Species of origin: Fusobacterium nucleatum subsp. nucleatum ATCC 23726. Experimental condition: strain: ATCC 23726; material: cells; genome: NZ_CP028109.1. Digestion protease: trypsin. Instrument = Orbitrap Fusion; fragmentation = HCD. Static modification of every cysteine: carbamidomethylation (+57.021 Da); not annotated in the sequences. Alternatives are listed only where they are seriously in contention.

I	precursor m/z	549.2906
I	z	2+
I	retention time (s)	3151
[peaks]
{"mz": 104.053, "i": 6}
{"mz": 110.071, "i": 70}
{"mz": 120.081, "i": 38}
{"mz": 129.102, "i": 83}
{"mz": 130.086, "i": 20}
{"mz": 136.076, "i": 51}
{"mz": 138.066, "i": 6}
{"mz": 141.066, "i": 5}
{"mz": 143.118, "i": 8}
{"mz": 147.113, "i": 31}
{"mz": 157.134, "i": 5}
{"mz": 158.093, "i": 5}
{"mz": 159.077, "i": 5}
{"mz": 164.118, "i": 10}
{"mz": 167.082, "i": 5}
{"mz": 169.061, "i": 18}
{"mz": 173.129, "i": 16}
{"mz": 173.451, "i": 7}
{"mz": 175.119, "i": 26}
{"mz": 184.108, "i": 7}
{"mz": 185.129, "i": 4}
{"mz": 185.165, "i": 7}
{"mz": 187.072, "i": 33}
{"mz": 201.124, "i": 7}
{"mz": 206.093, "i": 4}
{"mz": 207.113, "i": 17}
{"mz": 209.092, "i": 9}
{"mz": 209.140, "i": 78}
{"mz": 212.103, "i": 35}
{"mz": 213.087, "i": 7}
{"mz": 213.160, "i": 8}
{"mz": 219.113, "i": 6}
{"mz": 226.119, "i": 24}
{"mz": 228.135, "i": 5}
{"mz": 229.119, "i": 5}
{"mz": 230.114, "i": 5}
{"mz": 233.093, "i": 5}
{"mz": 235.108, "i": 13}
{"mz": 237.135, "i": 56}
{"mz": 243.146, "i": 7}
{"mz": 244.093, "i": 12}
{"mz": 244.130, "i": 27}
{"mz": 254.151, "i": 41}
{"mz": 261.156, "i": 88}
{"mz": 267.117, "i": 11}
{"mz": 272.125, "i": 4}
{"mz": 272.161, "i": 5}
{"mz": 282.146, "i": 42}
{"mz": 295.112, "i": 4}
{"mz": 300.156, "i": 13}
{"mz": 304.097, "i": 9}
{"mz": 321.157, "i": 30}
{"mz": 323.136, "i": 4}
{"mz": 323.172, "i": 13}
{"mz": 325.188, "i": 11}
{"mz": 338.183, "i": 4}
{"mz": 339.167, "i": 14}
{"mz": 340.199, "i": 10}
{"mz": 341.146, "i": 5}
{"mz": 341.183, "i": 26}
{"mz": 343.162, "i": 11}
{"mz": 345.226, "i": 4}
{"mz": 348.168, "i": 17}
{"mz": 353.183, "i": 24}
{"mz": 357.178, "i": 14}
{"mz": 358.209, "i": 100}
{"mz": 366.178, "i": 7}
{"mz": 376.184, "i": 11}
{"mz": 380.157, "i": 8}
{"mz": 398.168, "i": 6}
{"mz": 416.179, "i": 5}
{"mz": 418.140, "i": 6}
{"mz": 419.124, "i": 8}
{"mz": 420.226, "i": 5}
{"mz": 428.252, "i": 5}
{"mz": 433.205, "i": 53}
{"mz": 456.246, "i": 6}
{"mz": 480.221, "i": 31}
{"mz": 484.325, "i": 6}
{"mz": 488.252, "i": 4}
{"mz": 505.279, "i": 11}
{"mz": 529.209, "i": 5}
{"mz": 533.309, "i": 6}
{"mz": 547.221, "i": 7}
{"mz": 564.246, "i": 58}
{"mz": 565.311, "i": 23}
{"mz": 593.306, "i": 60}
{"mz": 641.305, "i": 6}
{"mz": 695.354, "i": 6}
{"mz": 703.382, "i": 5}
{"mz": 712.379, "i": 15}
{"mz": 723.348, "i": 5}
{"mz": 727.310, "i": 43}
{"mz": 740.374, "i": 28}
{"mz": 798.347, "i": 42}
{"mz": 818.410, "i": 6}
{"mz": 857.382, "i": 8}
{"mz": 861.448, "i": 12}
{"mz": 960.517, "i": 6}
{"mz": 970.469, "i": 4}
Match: HVENLFPNK
ID confidence: secure, 99%
Mods: none | Theoretical neutral mass: 1096.5665 Da | Bonds covered: 8 of 8 | Organism: Fusobacterium nucleatum | Measured neutral mass: 1096.567 Da | Stretches of unproven order: none
Labelled peaks:
110.07 → imm H
120.08 → imm F
129.10 → y1-H2O+
130.09 → y1-NH3+
147.11 → y1+
209.14 → a2+
237.14 → b2+
243.15 → y2-H2O+
244.13 → y2-NH3+
261.16 → y2+
338.18 → a3+
339.17 → internal ENL-H2O
340.20 → y3-H2O+
341.18 → y3-NH3+
343.16 → internal VEN
348.17 → b3-H2O+
357.18 → internal ENL
358.21 → y3+
366.18 → b3+
456.25 → internal VENL
480.22 → b4+
488.25 → y4-NH3+
505.28 → y4+
565.31 → a5+
593.31 → b5+
712.38 → a6+
723.35 → b6-NH3+
740.37 → b6+
861.45 → y7+
960.52 → y8+
Looks chimeric with: EGIAYMGDNK [z=2] - b2+ 187.07, b3+ 300.16, y3+ 376.18, y4+ 433.21, y5+ 564.25, y6+ 727.31, y7+ 798.35